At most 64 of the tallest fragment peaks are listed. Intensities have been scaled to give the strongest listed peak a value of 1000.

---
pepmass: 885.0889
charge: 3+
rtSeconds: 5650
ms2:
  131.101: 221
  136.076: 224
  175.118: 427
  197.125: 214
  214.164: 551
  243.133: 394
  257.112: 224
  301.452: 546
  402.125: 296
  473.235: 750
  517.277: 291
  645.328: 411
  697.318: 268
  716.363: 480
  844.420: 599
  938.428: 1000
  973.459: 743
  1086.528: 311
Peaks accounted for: 938.428 is b9, 973.459 is y9, 844.420 is y8, 716.363 is y7, 175.118 is y1, 645.328 is y6, 243.133 is int(EI), 517.277 is y5, 697.318 is b14^2+
Putative peptide: MAEIGEHVAPSEAASSLEQAQAAAER
Est. probability: 90%
Modified residues: none; Elemental formula: C109H177N33O42S; Calculated monoisotopic mass: 2652.2450 Da; Error: -0.0 ppm; Intensity explained: 58%; Backbone bonds with an ion: 8 of 25; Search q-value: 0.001

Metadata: Source species: Sus scrofa domesticus. Proteins were digested with trypsin. Which instrument and fragmentation? Q Exactive HF and HCD.